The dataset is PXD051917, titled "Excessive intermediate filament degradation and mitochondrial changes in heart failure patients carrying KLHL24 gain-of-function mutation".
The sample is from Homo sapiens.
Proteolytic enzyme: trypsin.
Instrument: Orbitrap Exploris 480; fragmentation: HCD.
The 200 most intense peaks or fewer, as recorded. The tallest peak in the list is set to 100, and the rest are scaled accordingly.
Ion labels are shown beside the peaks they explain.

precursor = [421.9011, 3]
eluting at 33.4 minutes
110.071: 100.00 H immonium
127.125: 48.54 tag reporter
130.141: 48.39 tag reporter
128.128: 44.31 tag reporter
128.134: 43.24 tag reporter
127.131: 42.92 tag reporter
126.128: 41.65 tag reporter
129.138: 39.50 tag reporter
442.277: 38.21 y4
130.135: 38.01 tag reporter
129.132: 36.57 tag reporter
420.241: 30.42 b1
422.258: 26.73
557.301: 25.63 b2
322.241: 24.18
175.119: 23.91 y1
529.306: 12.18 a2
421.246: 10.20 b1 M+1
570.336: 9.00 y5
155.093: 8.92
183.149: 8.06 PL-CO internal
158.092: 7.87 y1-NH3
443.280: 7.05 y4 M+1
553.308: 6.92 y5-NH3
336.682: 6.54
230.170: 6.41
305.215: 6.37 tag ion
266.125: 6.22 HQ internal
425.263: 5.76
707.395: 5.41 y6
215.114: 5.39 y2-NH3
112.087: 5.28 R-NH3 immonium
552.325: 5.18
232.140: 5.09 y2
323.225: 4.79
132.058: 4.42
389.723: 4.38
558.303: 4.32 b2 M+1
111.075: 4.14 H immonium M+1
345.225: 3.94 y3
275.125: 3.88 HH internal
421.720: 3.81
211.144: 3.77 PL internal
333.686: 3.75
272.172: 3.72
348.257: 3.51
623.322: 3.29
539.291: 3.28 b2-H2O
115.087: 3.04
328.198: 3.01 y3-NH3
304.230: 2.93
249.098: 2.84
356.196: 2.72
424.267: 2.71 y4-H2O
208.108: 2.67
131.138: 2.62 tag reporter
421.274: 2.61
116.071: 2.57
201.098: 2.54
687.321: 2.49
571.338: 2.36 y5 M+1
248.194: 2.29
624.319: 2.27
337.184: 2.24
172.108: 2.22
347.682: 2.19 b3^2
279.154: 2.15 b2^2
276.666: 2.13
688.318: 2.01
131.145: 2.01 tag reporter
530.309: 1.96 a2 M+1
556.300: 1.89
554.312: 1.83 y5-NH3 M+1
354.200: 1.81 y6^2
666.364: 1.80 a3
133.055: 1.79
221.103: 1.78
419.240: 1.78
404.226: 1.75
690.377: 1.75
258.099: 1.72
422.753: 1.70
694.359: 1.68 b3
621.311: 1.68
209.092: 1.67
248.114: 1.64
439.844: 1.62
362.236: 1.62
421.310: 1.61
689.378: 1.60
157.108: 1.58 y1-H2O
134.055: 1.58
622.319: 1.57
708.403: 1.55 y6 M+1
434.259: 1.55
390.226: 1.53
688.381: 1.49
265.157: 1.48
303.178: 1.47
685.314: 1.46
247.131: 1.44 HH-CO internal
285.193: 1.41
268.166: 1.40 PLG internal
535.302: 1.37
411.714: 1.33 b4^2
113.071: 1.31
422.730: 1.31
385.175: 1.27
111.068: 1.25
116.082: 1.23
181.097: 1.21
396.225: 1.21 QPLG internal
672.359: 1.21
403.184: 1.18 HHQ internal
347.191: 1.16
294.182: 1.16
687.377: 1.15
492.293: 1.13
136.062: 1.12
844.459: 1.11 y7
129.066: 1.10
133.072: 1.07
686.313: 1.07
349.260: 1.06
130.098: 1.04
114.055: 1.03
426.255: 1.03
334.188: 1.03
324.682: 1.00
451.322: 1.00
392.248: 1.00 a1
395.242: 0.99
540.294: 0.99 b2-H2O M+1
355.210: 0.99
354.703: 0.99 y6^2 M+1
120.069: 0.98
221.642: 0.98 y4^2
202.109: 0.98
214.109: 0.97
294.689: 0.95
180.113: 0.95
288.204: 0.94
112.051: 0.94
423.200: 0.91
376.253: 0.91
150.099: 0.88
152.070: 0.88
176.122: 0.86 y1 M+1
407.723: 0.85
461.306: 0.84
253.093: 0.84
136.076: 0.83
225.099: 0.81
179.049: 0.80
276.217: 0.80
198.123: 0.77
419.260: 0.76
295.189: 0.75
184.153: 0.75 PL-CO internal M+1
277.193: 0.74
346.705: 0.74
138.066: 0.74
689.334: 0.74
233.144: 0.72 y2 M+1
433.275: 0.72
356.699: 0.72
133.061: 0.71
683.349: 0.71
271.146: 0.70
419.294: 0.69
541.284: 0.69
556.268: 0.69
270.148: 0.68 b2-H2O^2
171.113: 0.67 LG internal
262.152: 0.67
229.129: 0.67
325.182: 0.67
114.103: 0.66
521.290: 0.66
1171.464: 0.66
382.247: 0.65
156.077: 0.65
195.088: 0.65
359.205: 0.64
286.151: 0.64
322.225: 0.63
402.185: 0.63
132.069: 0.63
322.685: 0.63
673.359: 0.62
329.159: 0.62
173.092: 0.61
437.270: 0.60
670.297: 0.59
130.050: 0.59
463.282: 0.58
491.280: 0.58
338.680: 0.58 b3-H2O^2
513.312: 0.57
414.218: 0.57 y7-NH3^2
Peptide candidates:
  [+304.2071]-DHHQPLGR | 99%
PTMs: a TMTpro tag on the N-terminus; Calculated monoisotopic mass: 1262.6805 Da; Precursor mass error: +0.8 ppm; Intensity explained: 74%; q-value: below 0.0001; Stretches of unproven order: none